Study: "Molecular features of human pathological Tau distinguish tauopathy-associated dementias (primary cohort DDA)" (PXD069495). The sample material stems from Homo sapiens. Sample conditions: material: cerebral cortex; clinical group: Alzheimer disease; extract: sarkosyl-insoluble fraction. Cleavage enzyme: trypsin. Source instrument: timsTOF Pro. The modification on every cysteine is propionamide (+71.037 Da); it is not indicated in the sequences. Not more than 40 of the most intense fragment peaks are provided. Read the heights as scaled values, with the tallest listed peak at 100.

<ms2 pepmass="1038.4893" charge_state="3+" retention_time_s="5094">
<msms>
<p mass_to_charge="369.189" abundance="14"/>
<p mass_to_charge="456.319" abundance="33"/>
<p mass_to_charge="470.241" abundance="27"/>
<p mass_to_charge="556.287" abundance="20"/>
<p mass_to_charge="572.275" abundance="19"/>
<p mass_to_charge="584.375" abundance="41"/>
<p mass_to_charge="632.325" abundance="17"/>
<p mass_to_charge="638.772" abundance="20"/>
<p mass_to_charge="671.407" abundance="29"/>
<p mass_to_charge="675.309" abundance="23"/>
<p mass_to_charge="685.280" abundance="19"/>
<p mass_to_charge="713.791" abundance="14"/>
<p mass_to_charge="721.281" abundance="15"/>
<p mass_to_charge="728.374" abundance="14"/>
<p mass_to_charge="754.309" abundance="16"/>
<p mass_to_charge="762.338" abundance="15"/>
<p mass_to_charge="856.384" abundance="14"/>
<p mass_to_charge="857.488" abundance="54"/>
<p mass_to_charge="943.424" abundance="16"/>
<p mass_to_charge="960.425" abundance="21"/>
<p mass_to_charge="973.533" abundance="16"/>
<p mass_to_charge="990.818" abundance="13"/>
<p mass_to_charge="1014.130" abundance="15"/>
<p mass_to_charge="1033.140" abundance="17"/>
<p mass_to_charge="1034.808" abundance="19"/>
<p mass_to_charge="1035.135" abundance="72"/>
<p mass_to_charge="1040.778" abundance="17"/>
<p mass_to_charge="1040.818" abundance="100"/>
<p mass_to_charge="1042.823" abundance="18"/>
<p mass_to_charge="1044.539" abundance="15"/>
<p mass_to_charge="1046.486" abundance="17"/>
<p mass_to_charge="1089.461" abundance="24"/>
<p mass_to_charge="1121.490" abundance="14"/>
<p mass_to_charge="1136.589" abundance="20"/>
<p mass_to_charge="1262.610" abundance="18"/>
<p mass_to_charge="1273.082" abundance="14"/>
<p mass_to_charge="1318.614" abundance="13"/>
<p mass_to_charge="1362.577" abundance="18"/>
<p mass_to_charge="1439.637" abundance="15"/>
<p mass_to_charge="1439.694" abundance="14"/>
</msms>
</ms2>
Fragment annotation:
ion	m/z
y7	857.49
y5	584.38
y4	456.32
y6	671.41
b12	1089.46
b11	960.43
b8-H2O	685.28
b14	1362.58
y10²⁺	632.33
Matches:
1. ALSDGN[Deamidated]GSSGIEWSNVTSSQYDWSQPIVK (75%)
2. none of these (25%)
Observed mass: 3112.446 Da